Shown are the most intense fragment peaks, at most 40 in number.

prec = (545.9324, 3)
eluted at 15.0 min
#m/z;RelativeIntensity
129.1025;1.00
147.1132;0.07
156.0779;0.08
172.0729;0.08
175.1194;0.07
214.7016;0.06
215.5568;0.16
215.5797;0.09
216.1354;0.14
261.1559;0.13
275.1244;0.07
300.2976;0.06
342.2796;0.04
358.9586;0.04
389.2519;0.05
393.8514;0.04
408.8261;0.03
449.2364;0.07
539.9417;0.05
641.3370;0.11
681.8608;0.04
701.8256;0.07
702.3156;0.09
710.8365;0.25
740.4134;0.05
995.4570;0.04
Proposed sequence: SKGQENDHVHDKNK - strong
Modified residues: none
Elemental formula: C66H106N24O25
Precursor error: -0.4 ppm
Intensity explained: 67%
Bonds covered: 6 of 13
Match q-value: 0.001
Precursor neutral mass: 1634.775 Da
Fragment matches: y(1)-H2O 129.1025 | y(1) 147.1132 | b(2) 216.1354 | y(2) 261.1559 | y(3) 389.2519 | y(5) 641.3370 | y(12)-H2O++ 701.8256 | y(12)-NH3++ 702.3156 | y(12)++ 710.8365 | y(6) 740.4134 | b(9) 995.4570

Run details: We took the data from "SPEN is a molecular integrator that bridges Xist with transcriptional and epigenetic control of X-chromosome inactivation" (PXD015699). Origin (species): Mus musculus. Sample conditions: material: nuclear extract; extract: GFP-trap immunoprecipitate. Digestion was done with trypsin. The instrument was Q Exactive HF-X, and the fragmentation method was HCD.